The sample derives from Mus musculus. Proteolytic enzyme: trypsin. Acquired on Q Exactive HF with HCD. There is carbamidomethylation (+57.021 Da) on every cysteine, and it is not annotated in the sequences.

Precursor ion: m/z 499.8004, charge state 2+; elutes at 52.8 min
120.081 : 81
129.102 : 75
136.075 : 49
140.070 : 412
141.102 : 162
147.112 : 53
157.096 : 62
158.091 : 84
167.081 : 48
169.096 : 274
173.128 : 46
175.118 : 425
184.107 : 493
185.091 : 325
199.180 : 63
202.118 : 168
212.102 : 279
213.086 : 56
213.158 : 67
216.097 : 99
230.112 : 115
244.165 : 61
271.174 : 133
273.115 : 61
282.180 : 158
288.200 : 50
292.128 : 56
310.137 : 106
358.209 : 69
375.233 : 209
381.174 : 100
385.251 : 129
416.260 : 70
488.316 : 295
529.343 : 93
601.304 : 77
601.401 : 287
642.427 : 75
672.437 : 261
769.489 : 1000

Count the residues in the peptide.
Number of residues: 9.

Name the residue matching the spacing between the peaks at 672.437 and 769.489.
The gap is 97.052, which matches proline (P), residue mass 97.053.

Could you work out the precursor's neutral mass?
That works out to 997.586 Da: (m/z − 1.00728) × 2.

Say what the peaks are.
175.118 [y(1)], 288.200 [y(2)], 375.233 [y(3)], 488.316 [y(4)], 601.401 [y(5)], 672.437 [y(6)], 769.489 [y(7)], 385.251 [y(7)^2], 230.112 [b(2)], 158.091 [y(1)-17], 271.174 [y(2)-17], 358.209 [y(3)-17], 212.102 [b(2)-18], 213.086 [b(2)-17], 310.137 [b(3)-17], 381.174 [b(4)-17], 202.118 [a(2)], 141.102 [internal PA-28], 169.096 [internal PA], 282.180 [internal PAL]

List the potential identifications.
QTPALISLR (confidence 0.99)

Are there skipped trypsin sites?
Zero.